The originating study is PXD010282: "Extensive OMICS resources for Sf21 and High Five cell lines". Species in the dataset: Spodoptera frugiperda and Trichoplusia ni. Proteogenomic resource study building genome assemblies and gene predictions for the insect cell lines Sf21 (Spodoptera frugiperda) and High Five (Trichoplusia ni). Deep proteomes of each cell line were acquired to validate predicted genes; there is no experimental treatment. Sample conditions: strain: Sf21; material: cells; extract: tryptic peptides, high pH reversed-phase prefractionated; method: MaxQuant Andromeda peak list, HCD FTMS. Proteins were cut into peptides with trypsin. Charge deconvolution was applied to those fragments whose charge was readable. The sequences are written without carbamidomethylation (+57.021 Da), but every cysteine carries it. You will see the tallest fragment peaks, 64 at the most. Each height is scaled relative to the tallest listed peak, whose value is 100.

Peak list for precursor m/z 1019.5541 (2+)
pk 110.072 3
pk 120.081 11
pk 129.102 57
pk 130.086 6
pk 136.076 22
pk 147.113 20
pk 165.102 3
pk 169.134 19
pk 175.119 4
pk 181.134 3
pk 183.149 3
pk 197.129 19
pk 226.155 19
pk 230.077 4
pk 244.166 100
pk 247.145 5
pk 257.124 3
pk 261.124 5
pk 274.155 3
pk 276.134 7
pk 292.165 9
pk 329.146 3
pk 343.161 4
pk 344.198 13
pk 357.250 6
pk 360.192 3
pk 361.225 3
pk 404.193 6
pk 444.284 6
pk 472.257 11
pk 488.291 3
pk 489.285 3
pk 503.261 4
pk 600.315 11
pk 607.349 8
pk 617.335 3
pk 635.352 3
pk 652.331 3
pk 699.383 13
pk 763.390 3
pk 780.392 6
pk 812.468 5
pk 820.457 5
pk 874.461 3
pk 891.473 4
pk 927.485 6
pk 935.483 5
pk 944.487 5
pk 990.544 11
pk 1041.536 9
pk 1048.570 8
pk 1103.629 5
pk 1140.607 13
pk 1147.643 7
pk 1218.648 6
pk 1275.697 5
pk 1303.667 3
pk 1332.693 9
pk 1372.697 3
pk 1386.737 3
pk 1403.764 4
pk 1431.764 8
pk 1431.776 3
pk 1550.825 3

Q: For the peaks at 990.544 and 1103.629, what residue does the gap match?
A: The distance between the peaks is 113.085, which fits the residue mass of leucine or isoleucine (L/I), 113.084.

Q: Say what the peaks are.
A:
mz,ion
120.081,imm F
129.102,y1-H2O
130.086,y1-NH3
136.076,imm Y
147.113,y1
169.134,int(PV-CO)
197.129,int(PV)
226.155,y2-H2O
230.077,int(DN)
244.166,y2
247.145,int(VF)
257.124,int(QQ)
261.124,int(YP)
274.155,b2-H2O
276.134,int(FQ)
292.165,b2
329.146,int(DNV)
343.161,int(IDN)
344.198,int(PVF)
357.250,y3
360.192,int(YPV)
361.225,a3
404.193,int(FQQ)
444.284,y4
472.257,int(PVFQ)
488.291,b4
503.261,int(VFQQ)
600.315,int(PVFQQ)
607.349,y5
635.352,b5
699.383,int(PVFQQV)
820.457,y7
891.473,b7
935.483,y8
990.544,b8
1048.570,y9
1103.629,b9
1147.643,y10
1218.648,b10
1275.697,y11
1332.693,b11
1386.737,y12-NH3
1403.764,y12
1431.764,b12
1550.825,y13

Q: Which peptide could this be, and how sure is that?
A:
- KYPVFQQVIDNVYSIPK | 0.99

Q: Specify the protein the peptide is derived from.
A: glutathione transferase (LOC118272015, A0A9R0EM50, Spodoptera frugiperda), residues 175 to 191 (not unique: other genes encoding it, 2).